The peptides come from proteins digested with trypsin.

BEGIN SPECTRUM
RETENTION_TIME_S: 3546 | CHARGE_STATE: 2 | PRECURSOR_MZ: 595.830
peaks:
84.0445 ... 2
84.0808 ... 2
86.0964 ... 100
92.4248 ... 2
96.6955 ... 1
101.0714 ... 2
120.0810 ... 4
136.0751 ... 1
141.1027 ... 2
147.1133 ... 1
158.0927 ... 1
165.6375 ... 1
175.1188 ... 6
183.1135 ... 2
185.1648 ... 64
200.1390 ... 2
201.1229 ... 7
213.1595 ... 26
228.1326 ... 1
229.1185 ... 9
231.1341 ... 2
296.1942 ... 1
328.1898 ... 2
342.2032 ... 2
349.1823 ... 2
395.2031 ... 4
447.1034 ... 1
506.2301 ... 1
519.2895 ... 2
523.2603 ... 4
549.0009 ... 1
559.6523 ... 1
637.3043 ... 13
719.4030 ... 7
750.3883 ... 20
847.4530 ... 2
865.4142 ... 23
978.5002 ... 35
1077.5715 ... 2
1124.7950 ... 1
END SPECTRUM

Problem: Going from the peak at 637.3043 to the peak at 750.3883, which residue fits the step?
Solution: A residue mass of 113.0841, that of leucine or isoleucine (L/I), matches the observed gap of 113.0840.

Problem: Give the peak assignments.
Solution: 175.1188 = y1, 395.2031 = y3, 523.2603 = y4, 637.3043 = y5, 750.3883 = y6, 865.4142 = y7, 978.5002 = y8, 1077.5715 = y9, 213.1595 = b2, 158.0927 = y1-NH3, 506.2301 = y4-NH3, 185.1648 = a2, 200.1390 = internal LN-CO, 201.1229 = internal LD-CO, 228.1326 = internal LN, 229.1185 = internal LD, 342.2032 = internal LDL, 84.0445 = imm. Q-NH3, 86.0964 = imm. L/I, 101.0714 = imm. Q, 136.0751 = imm. Y

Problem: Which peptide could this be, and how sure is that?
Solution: LVLDLNQGYR
Chance of being right: 0.99

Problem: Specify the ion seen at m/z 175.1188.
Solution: m/z 175.1188: y1, the last residue (R), charge 1+.

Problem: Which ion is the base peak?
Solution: m/z 86.0964 represents imm. L/I, namely the immonium ion of leucine or isoleucine.

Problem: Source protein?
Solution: HtrA (htrA, A0A5P6A7K8, Helicobacter pylori), residues 464 to 473 (other genes whose proteins hold it: 27).

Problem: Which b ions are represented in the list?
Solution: b2.